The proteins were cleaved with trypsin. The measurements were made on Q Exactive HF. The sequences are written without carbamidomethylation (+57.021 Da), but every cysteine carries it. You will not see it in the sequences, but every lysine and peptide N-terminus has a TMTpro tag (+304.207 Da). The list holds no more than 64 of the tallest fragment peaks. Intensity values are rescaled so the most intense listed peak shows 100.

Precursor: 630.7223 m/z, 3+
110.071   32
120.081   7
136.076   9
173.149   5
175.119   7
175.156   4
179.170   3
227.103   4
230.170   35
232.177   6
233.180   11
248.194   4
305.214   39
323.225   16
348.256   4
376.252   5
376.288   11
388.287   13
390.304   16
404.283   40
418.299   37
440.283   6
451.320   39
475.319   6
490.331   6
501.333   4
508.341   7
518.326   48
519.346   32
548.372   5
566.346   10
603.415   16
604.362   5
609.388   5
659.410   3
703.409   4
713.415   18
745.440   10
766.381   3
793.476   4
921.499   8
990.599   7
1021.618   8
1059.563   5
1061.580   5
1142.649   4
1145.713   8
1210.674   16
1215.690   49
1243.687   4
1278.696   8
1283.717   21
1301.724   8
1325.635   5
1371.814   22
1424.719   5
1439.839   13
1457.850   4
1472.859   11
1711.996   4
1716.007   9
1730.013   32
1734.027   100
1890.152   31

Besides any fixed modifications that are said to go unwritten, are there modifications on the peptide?
No, there is none to report.

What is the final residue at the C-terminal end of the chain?
Lysine [K].

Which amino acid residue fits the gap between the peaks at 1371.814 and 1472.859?
The gap equals 101.045 and corresponds to threonine (T), which has a residue mass of 101.048.

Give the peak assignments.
{"y1 +K": 451.320, "y2 +D": 566.346, "y3 +F": 713.415, "y4 +K": 1145.713, "y6 +PE": 1371.814, "y7 +T": 1472.859, "b1 +L": 418.299, "b2 +T": 519.346, "b4 +PE": 745.440, "b7 +KFD": 1439.839, "b2-H2O": 501.333, "a1": 390.304, "precursor": 1890.152, "internal PEKFD": 921.499, "imm F": 120.081, "intact tag": 305.214}

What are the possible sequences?
LTPEKFDK, 0.99

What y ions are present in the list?
y1, y2, y3, y4, y6 and y7.